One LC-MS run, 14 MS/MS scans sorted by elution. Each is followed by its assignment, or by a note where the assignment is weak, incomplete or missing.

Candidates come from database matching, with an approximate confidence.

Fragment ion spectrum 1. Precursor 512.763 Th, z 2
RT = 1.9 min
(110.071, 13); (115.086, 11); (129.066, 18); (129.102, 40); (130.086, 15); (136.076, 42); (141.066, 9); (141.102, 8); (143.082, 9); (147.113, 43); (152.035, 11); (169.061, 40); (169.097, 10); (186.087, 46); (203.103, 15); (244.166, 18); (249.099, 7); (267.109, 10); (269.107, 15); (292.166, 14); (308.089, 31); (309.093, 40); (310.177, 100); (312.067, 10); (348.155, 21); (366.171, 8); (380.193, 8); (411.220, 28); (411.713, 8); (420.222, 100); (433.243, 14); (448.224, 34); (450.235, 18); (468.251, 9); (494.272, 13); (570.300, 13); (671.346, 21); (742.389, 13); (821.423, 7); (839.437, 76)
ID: GQPATHGQTK, firm
Mods: none
Formula: C42H69N15O15
Intensity explained: 51%
Protein match: Large ribosomal subunit protein uL3m (MRPL3, P09001)
Protein positions: 226-235
Fragment annotation: 420.222 [y8^2+], 839.437 [y8], 186.087 [b2], 147.113 [y1], 169.061 [b2-NH3], 129.102 [y1-H2O], 411.220 [y8-H2O^2+], 671.346 [y6], 130.086 [y1-NH3], 433.243 [y4], 742.389 [y7], 570.300 [y5], 110.071 [immonium H], 169.097 [internal PA], 141.102 [internal PA-CO], 411.713 [y8-NH3^2+], 821.423 [y8-H2O]

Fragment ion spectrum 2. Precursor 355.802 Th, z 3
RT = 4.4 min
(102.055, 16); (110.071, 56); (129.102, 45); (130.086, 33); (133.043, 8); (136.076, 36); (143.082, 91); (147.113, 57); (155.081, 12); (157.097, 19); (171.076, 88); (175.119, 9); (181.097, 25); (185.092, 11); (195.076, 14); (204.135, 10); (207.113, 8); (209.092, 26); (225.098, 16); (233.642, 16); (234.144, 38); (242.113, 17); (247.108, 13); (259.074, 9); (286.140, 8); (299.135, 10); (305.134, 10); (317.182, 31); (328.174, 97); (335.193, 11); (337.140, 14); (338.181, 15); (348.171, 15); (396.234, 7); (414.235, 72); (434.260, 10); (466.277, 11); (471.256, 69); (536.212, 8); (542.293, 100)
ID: C(+57.02)TMHC(+57.02)NDK, good
Mods: carbamidomethylation on C1 and carbamidomethylation on C5
Formula: C39H64N14O15S3
Intensity explained: 19%
Fragment annotation: 147.113 [y1], 110.071 [immonium H], 129.102 [y1-H2O], 130.086 [y1-NH3], 337.140 [y5^2+], 536.212 [y4], 133.043 [a1]

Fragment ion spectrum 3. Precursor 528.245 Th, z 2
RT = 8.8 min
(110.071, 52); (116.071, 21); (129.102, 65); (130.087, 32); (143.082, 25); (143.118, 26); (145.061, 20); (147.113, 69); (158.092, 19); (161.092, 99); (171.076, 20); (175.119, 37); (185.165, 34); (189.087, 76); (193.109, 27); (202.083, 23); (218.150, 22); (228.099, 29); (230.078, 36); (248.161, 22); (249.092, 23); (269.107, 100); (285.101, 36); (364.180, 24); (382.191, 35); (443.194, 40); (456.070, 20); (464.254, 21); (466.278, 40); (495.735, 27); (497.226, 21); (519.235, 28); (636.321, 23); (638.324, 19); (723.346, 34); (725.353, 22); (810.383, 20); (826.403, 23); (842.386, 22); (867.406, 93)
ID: TSGSSSSDVTK, firm
Mods: none
Formula: C40H70N12O21
Intensity explained: 41%
Fragment annotation: 161.092 [a2], 867.406 [y9], 189.087 [b2], 147.113 [y1], 129.102 [y1-H2O], 723.346 [y7], 130.087 [y1-NH3], 228.099 [b3-H2O], 636.321 [y6], 248.161 [y2], 171.076 [b2-H2O], 810.383 [y8]

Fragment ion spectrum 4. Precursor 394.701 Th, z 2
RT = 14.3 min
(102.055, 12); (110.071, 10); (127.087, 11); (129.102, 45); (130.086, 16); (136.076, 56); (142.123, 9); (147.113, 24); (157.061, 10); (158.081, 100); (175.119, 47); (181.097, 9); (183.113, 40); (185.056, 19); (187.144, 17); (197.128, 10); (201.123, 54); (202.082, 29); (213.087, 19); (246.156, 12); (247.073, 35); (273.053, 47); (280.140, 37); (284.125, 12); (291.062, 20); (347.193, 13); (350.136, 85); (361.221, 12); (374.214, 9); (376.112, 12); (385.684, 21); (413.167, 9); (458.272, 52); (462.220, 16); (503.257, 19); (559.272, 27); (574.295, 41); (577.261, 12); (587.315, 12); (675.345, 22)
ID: SNEPSVR, firm
Mods: none
Formula: C31H53N11O13
Intensity explained: 17%
Protein match: Protein arginine methyltransferase NDUFAF7, mitochondrial (NDUFAF7, Q7L592)
Protein positions: 376-382
Fragment annotation: 458.272 [y4], 175.119 [y1], 202.082 [b2], 185.056 [b2-NH3], 587.315 [y5], 361.221 [y3], 102.055 [immonium E]

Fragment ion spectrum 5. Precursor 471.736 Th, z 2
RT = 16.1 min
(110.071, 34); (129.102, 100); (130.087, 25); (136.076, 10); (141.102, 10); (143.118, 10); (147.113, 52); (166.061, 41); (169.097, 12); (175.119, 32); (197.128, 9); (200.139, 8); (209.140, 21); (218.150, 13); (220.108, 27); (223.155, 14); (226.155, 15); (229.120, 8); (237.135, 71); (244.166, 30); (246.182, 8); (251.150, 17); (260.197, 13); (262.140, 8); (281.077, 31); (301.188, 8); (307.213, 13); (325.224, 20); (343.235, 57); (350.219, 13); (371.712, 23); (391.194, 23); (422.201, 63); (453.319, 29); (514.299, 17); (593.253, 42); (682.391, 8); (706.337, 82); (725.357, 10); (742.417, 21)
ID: VHLSDSER, firm
Mods: none
Formula: C38H63N13O15
Intensity explained: 36%
Protein match: Syndecan-2 (SDC2, P34741)
Protein positions: 112-119
Fragment annotation: 706.337 [y6], 237.135 [b2], 422.201 [y7^2+], 593.253 [y5], 110.071 [immonium H], 175.119 [y1], 391.194 [y3], 209.140 [a2], 350.219 [b3]

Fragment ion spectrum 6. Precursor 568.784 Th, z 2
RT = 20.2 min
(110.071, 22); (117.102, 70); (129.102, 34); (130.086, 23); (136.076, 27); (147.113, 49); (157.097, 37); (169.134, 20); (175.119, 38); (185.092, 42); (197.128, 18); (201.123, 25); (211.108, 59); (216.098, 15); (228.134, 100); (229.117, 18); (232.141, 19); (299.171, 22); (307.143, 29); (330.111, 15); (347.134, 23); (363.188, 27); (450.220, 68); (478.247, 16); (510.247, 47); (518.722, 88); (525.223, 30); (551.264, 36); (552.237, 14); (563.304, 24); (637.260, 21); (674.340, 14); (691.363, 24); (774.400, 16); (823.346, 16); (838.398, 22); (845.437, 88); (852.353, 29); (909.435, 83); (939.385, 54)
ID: VQAM(+15.99)QISSEK, firm
Mods: oxidation on M4
Formula: C46H81N13O18S
Intensity explained: 49%
Protein match: Protein CDV3 homolog (CDV3, Q9UKY7)
Protein positions: 100-109
Fragment annotation: 228.134 [b2], 845.437 [y8-CH4SO], 909.435 [y8], 450.220 [y4], 211.108 [b2-NH3], 147.113 [y1], 510.247 [y9-H2O^2+], 129.102 [y1-H2O], 363.188 [y3], 563.304 [y5], 691.363 [y6], 130.086 [y1-NH3], 299.171 [b3], 838.398 [y7], 774.400 [y7-CH4SO], 674.340 [y6-NH3]

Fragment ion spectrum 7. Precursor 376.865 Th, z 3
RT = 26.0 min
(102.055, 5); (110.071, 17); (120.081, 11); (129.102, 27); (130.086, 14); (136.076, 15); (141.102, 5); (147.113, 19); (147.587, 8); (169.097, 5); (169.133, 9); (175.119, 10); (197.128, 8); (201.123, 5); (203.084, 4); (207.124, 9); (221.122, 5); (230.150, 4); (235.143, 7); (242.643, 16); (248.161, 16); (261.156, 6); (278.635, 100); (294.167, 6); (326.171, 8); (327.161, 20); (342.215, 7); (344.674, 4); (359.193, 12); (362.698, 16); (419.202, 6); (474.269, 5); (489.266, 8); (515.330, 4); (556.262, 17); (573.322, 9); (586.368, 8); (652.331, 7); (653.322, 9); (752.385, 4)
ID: HRFDPVETK, firm
Mods: none
Formula: C50H77N15O15
Intensity explained: 71%
Protein match: ERO1-like protein beta (ERO1B, Q86YB8)
Protein positions: 285-293
Fragment annotation: 278.635 [b4^2+], 129.102 [y1-H2O], 327.161 [b5^2+], 147.113 [y1], 110.071 [immonium H], 556.262 [b4], 248.161 [y2], 130.086 [y1-NH3], 359.193 [y3-H2O], 120.081 [immonium F], 653.322 [b5], 573.322 [y5], 169.133 [internal PV-CO], 147.587 [b2^2+], 197.128 [internal PV], 326.171 [internal PVE], 419.202 [internal RFD], 294.167 [b2], 102.055 [immonium E], 221.122 [b3^2+], 752.385 [b6], 230.150 [y2-H2O]

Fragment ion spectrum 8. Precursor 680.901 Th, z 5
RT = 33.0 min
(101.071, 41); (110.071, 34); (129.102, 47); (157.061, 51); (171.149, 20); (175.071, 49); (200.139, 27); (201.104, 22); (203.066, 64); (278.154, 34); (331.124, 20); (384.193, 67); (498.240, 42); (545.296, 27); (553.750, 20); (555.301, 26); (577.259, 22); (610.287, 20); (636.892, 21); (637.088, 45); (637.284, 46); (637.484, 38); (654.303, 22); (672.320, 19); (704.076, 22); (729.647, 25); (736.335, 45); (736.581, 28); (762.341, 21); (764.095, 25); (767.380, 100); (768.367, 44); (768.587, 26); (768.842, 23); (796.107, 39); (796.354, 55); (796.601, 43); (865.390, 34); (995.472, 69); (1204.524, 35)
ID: SDQEEAEGPRAEEDKPDGQAHEPMPDSHVGR, tentative
Fragment annotation: 767.380 [y7], 995.472 [y9], 384.193 [y7^2+], 203.066 [b2], 175.071 [a2], 498.240 [y9^2+], 101.071 [immonium Q], 278.154 [y5^2+], 865.390 [y16^2+], 110.071 [immonium H], 555.301 [y5], 577.259 [y16^3+], 331.124 [b3], 553.750 [y10-H2O^2+]

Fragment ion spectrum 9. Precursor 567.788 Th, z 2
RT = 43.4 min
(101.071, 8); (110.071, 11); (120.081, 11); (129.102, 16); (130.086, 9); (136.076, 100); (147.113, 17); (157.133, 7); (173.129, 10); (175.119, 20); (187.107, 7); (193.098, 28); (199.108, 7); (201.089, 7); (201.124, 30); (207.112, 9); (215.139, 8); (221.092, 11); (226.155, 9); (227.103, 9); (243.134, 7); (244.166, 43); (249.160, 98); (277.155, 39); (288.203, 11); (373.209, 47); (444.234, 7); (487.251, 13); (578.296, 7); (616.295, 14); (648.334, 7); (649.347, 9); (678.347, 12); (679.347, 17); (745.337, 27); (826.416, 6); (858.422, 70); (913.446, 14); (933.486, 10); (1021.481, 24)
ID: IYLEENPEK, firm
Mods: none
Formula: C51H79N11O18
Intensity explained: 62%
Protein match: Rho guanine nucleotide exchange factor 12 (ARHGEF12, Q9NZN5)
Protein positions: 318-326
Fragment annotation: 136.076 [immonium Y], 249.160 [a2], 858.422 [y7], 373.209 [y3], 277.155 [b2], 745.337 [y6], 1021.481 [y8], 147.113 [y1], 129.102 [y1-H2O], 616.295 [y5], 487.251 [y4], 130.086 [y1-NH3], 227.103 [internal PE], 215.139 [internal LE-CO], 199.108 [internal PE-CO], 243.134 [internal LE]

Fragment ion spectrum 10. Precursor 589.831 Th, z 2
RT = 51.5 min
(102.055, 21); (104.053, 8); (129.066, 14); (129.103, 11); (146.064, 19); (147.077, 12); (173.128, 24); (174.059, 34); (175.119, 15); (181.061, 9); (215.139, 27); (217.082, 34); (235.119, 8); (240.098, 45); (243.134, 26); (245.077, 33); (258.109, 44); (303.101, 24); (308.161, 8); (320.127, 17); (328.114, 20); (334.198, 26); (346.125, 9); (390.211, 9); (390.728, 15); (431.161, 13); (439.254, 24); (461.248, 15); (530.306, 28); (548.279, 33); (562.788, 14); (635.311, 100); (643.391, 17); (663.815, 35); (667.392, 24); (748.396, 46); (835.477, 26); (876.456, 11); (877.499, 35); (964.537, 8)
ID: LETPAPQVPAR, good
Mods: none
Formula: C52H87N15O16
Intensity explained: 18%
Protein match: ProSAAS (PCSK1N, Q9UHG2)
Protein positions: 245-255
Fragment annotation: 215.139 [a2], 243.134 [b2], 334.198 [y6^2+], 835.477 [y8], 667.392 [y6], 102.055 [immonium E], 175.119 [y1]

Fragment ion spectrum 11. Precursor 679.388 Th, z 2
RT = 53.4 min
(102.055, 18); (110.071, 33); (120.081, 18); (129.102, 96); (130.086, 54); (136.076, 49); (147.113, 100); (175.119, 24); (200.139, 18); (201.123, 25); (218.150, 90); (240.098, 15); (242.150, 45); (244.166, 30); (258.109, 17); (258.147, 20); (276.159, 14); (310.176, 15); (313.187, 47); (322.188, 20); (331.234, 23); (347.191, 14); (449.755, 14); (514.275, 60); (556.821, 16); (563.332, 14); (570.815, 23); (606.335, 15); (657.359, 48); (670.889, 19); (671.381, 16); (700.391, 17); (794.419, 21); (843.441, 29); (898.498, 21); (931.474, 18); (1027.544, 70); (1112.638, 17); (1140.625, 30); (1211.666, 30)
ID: KREEILEEIAK, good
Mods: none
Formula: C59H104N16O20
Intensity explained: 56%
Protein match: RNA-binding protein 47 (RBM47, A0AV96)
Protein positions: 163-173
Fragment annotation: 147.113 [y1], 129.102 [y1-H2O], 218.150 [y2], 1027.544 [b8], 514.275 [b8^2+], 130.086 [y1-NH3], 1140.625 [b9], 1211.666 [b10], 201.123 [y2-NH3], 331.234 [y3], 570.815 [b9^2+], 898.498 [b7], 200.139 [y2-H2O], 102.055 [immonium E], 1112.638 [a9], 606.335 [b10^2+], 449.755 [b7^2+]

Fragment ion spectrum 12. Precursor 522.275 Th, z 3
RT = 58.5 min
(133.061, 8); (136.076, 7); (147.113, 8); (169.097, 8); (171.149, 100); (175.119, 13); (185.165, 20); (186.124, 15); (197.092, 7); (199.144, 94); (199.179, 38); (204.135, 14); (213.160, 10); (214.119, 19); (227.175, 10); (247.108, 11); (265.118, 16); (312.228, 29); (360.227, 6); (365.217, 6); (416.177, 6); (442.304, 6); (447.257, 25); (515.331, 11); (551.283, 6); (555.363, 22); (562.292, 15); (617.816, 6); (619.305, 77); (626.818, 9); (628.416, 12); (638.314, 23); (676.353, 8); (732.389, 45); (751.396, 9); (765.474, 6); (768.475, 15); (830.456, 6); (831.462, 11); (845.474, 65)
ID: VNVEDENHINIIR, good
Mods: none
Formula: C66H109N21O23
Intensity explained: 15%
Protein match: Carboxypeptidase B (CPB1, P15086)
Protein positions: 30-42
Fragment annotation: 214.119 [b2], 186.124 [a2], 562.292 [y9^2+], 175.119 [y1], 628.416 [y5], 515.331 [y4], 626.818 [y10^2+], 676.353 [y11^2+], 197.092 [b2-NH3], 617.816 [y10-H2O^2+], 765.474 [y6]
Further peaks fit a co-eluting peptide: EYLSADAFK/2 at m/z 522.26, with 147.113 [y1], 365.217 [y3], 551.283 [y5], 638.314 [y6], 751.396 [y7]

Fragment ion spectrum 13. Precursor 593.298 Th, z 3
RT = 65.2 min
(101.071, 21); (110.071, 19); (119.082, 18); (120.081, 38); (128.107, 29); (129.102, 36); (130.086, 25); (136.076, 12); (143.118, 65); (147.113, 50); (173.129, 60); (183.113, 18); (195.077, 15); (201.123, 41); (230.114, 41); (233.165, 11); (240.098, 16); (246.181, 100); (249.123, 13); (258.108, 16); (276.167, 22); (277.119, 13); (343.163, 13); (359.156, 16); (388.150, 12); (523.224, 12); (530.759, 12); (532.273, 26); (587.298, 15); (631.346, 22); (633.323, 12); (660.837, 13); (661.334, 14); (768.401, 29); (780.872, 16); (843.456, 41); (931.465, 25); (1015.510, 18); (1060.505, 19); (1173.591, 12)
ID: VTQEFLEYHVNGDVK, firm
Mods: none
Formula: C80H120N20O26
Intensity explained: 73%
Protein match: Epididymis-specific alpha-mannosidase (MAN2B2, Q9Y2E5)
Protein positions: 613-627
Fragment annotation: 246.181 [y2], 173.129 [a2], 147.113 [y1], 201.123 [b2], 230.114 [internal TQ], 120.081 [immonium F], 129.102 [y1-H2O], 768.401 [y7], 532.273 [y5], 931.465 [y8], 130.086 [y1-NH3], 631.346 [y6], 101.071 [immonium Q], 1060.505 [y9], 110.071 [immonium H], 183.113 [b2-H2O], 359.156 [internal TQE], 780.872 [y13-NH3^2+], 258.108 [internal QE], 240.098 [internal QE-H2O], 587.298 [y10^2+], 661.334 [y11^2+ 13C], 660.837 [y11^2+], 249.123 [internal EF-CO], 277.119 [internal EF], 136.076 [immonium Y], 1173.591 [y10], 530.759 [y9^2+]

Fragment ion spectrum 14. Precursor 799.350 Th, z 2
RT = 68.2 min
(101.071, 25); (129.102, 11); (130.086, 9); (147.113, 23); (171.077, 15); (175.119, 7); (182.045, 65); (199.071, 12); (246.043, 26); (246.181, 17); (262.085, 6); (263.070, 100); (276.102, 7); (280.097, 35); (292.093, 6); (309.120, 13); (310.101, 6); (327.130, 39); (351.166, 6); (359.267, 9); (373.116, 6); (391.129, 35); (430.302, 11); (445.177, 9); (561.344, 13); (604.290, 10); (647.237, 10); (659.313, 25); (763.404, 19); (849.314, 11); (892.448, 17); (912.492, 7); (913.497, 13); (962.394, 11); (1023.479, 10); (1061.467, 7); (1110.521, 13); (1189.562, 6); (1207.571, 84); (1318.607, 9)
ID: DM(+15.99)QPSMESDMALVK, firm
Mods: oxidation on M2
Formula: C64H108N16O25S3
Intensity explained: 69%
Protein match: Microtubule-associated protein 4 (MAP4, P27816)
Protein positions: 291-304
Fragment annotation: 263.070 [b2], 1207.571 [y11], 327.130 [b3-CH4SO], 391.129 [b3], 101.071 [immonium Q], 659.313 [y12-H2O^2+], 147.113 [y1], 763.404 [y7], 892.448 [y8], 246.181 [y2], 561.344 [y5], 1110.521 [y10], 199.071 [b2-CH4SO], 430.302 [y4], 129.102 [y1-H2O], 647.237 [internal PSMESD], 1023.479 [y9], 604.290 [y11^2+], 1318.607 [y12-NH3], 445.177 [internal PSME], 130.086 [y1-NH3], 359.267 [y3], 276.102 [internal M(+15.99)Q], 373.116 [b3-H2O], 1189.562 [y11-H2O]

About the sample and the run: Organisms in this study: Homo sapiens and Mus musculus. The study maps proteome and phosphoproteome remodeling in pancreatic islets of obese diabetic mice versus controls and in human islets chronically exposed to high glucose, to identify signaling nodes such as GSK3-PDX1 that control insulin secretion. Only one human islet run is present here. The sample: material: pancreatic islets. The peptides come from proteins digested with trypsin. Acquired on Q Exactive with HCD.